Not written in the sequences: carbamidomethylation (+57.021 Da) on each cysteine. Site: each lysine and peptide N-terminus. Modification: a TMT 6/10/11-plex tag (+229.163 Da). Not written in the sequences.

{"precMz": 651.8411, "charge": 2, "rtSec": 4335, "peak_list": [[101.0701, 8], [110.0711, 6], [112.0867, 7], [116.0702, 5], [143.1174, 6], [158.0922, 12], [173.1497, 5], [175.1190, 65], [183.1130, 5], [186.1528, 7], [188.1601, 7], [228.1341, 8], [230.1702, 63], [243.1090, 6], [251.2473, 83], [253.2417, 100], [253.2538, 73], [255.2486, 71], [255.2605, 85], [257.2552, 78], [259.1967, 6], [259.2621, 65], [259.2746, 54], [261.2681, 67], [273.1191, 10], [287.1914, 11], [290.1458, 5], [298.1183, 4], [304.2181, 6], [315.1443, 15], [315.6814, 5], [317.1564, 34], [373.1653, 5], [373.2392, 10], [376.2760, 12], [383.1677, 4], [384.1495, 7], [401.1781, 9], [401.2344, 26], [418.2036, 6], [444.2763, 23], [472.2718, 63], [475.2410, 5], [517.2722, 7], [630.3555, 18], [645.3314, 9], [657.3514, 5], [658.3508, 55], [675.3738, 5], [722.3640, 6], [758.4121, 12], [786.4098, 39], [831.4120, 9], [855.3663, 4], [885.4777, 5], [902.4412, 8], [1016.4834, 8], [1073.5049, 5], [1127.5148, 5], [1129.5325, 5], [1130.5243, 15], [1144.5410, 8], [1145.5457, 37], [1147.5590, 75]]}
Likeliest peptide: GNAWQVQDR 0.99
Molecular formula: C53[13C]4H88N17[15N]O17; Monoisotopic mass: 1301.6679 Da; Backbone bonds with an ion: 8 of 8
Explained peaks: y1+ +R (175.12); y2+ +D (290.15); y3+ +Q (418.20); y4+ +V (517.27); y5+ +Q (645.33); y6+ +W (831.41); y7+ +A (902.44); y8+ +N (1016.48); b1+ +G (287.19); b2+ +N (401.23); b3+ +A (472.27); b4+ +W (658.35); b5+ +Q (786.41); b6+ +V (885.48); y1-NH3+ (158.09); y2-NH3+ (273.12); y3-NH3+ (401.18); a1+ (259.20); a2+ (373.24); a3+ (444.28); a4+ (630.36); a5+ (758.41); immonium Q (101.07); immonium R-NH3 (112.09); intact tag (230.17)

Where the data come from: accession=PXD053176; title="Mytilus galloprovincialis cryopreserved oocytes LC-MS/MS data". Sample origin: Mytilus galloprovincialis. Protein extraction, acetone precipitation, TCEP reduction, iodoacetamide alkylation, trypsin digestion, TMT10plex labelling, multiplexing and pre-fractionation into 8 fractions; LC-ESI-MS/MS on an LTQ Orbitrap Elite. Conditions of this sample: material: oocytes; multiplexed conditions: seawater control, DMSO 1.5 M, ethylene glycol 1.5 M, each cryoprotectant with flash freezing or monitored slow freezing; fraction: 4. The proteins underwent trypsin digestion. Measurements were performed with LTQ Orbitrap Elite as the instrument.